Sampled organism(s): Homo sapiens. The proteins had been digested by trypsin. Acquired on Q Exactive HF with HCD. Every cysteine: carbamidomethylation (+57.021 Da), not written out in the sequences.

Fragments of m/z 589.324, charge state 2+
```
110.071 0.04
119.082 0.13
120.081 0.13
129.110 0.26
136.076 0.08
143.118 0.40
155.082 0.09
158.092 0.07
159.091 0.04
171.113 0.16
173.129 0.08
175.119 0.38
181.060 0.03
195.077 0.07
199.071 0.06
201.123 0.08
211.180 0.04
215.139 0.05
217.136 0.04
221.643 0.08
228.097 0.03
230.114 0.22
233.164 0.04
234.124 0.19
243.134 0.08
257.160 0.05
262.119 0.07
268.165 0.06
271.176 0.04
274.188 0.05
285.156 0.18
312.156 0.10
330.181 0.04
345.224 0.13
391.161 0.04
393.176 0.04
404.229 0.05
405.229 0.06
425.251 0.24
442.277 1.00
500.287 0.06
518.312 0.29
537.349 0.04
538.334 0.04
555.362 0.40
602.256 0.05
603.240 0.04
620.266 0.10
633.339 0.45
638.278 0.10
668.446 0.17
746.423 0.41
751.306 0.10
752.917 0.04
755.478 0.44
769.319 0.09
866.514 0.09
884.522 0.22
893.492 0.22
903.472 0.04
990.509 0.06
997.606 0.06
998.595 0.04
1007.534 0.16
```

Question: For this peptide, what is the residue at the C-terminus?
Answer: Arginine, R.

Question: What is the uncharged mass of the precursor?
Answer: The calculation (m/z − 1.00728) × 2 returns 1176.633 Da.

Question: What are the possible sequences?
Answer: GLNFIDLMVR (99%)

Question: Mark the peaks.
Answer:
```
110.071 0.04 [?]
119.082 0.13 [?]
120.081 0.13 [imm F]
129.110 0.26 [?]
136.076 0.08 [?]
143.118 0.40 [a2]
155.082 0.09 [?]
158.092 0.07 [y1-NH3]
159.091 0.04 [?]
171.113 0.16 [b2]
173.129 0.08 [?]
175.119 0.38 [y1]
181.060 0.03 [?]
195.077 0.07 [?]
199.071 0.06 [?]
201.123 0.08 [?]
211.180 0.04 [?]
215.139 0.05 [?]
217.136 0.04 [?]
221.643 0.08 [?]
228.097 0.03 [?]
230.114 0.22 [?]
233.164 0.04 [?]
234.124 0.19 [?]
243.134 0.08 [?]
257.160 0.05 [a3]
262.119 0.07 [?]
268.165 0.06 [?]
271.176 0.04 [?]
274.188 0.05 [y2]
285.156 0.18 [b3]
312.156 0.10 [?]
330.181 0.04 [?]
345.224 0.13 [?]
391.161 0.04 [?]
393.176 0.04 [?]
404.229 0.05 [?]
405.229 0.06 [y3]
425.251 0.24 [?]
442.277 1.00 [?]
500.287 0.06 [?]
518.312 0.29 [y4]
537.349 0.04 [?]
538.334 0.04 [?]
555.362 0.40 [?]
602.256 0.05 [?]
603.240 0.04 [?]
620.266 0.10 [?]
633.339 0.45 [y5]
638.278 0.10 [?]
668.446 0.17 [?]
746.423 0.41 [y6]
751.306 0.10 [?]
752.917 0.04 [?]
755.478 0.44 [?]
769.319 0.09 [?]
866.514 0.09 [?]
884.522 0.22 [?]
893.492 0.22 [y7]
903.472 0.04 [?]
990.509 0.06 [y8-NH3]
997.606 0.06 [?]
998.595 0.04 [?]
1007.534 0.16 [y8]
```

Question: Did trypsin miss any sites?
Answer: Zero missed sites.

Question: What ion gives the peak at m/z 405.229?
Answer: The annotation at m/z 405.229 is y3, which stands for the last 3 residues (MVR), charge 1+.

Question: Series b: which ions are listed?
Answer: b2 and b3.